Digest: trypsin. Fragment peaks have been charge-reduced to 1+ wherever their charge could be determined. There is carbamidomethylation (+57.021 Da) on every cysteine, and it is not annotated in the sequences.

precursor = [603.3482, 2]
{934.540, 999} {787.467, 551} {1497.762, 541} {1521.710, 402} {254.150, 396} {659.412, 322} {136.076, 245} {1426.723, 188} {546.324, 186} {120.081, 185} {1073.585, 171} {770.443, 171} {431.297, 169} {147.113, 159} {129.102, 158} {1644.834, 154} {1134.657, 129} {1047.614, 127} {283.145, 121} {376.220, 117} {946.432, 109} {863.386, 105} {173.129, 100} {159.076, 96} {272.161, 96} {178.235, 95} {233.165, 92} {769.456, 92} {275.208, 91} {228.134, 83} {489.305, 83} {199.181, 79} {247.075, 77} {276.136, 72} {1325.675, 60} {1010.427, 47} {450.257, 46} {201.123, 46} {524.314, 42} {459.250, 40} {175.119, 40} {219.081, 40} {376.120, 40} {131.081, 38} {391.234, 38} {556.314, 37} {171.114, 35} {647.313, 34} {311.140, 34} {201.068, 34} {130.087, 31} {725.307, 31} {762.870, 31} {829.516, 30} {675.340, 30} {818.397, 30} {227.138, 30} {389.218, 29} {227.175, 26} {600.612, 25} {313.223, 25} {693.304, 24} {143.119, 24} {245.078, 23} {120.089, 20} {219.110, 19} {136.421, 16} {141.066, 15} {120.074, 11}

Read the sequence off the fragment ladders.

Precursor record: m/z 603.3482 | charge 2+ | neutral mass 1204.682 Da.

y-ion ladder, read starting at the C-terminus, from H2O plus a proton (19.018):
y1 147.113: +128.095 = K
y2 275.208: +128.095 = K
y ion 431.297: +156.089 = a gap that may be R, or G + V (this step gives no order)
y ion 546.324: +115.027 = a gap consistent with D
y ion 659.412: +113.088 = L/I
y ion 787.467: +128.055 = Q
y ion 934.540: +147.073 = F
y ion 1047.614: +113.074 = L/I
y ion 1134.657: +87.043 = S
Remainder from the last y ion to MH+: 71.03 = A

Starting from a proton (1.007), the b series reads from the N-terminus:
b2 159.076: +158.069 = a gap that may be A + S, or G + T (this step gives no order)
b3 272.161: +113.085 = L/I

So far the sequence reads ASLFQL<115.027><156.089>KK, with masses in place of the unread parts. Each L may be isoleucine.

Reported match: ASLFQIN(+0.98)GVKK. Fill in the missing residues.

The gap of 115.027 is N(+0.98), calculated 115.027.
The gap of 156.089 is GV, calculated 156.090.
The peptide's calculated mass is 1204.682 Da.

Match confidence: 99%
Fragment matches:
- y1 +K, 147.113
- y2 +K, 275.208
- y4 +GV, 431.297
- y5 +N(+0.98), 546.324
- y6 +I, 659.412
- y7 +Q, 787.467
- y8 +F, 934.540
- y9 +L, 1047.614
- y9++, 524.314
- y10 +S, 1134.657
- b2 +AS, 159.076
- b3 +L, 272.161
- y1-H2O, 129.102
- y1-NH3, 130.087
- y7-NH3, 770.443
- b2-H2O, 141.066
- b3-H2O, 254.150
- a2, 131.081
- int(SL-CO), 173.129
- int(SL), 201.123
- int(FQ), 276.136
- int(LFQ), 389.218
- imm(F), 120.081